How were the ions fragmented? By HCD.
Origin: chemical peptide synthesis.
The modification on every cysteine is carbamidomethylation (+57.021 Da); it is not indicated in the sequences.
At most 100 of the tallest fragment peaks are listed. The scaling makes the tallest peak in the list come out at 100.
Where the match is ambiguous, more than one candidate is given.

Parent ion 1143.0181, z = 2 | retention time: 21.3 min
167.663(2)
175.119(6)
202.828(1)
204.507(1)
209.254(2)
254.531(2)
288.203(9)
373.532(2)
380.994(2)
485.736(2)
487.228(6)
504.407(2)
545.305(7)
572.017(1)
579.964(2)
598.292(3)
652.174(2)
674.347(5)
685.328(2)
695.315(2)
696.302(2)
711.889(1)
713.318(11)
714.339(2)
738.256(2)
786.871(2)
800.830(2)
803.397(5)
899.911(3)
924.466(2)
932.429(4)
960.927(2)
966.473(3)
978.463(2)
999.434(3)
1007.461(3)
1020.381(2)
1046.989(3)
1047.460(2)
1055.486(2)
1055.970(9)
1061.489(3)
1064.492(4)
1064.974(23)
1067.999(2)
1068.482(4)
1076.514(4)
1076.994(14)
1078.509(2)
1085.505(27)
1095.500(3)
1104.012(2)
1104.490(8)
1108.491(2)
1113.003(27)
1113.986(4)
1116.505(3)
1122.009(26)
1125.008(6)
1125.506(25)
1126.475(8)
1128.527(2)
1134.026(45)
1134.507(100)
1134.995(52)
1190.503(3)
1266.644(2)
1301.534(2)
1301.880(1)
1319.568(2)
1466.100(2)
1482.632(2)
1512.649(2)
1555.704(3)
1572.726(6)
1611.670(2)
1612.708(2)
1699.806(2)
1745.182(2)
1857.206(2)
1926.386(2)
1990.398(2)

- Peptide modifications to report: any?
  No, there is none to report.

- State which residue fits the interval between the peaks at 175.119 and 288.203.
  That is a gap of 113.084, so it matches leucine or isoleucine (L/I) (residue mass 113.084).

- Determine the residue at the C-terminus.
  R (arginine).

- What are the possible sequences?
  1. DSQRPEPREEEEEEQELR [99%]

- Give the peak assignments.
  y1 175.119; y2 288.203; y4 545.305; y5 674.347; y6 803.397; y7 932.429; y8 1061.489; y9 1190.503; y10 1319.568; y12 1572.726; y12++ 786.871; y14++ 899.911; y17++ 1085.505; b4 487.228; b6 713.318; b8 966.473; b9 1095.500; b12 1482.632; b13 1611.670; b16++ 999.434; b17++ 1055.970; y10-H2O 1301.534; y12-NH3 1555.704; y17-H2O++ 1076.514; y17-NH3++ 1076.994; b6-H2O 695.315; b6-NH3 696.302; b9-NH3 1078.509; b17-NH3++ 1047.460; a6 685.328; precursor-H2O++ 1134.026; precursor-NH3++ 1134.507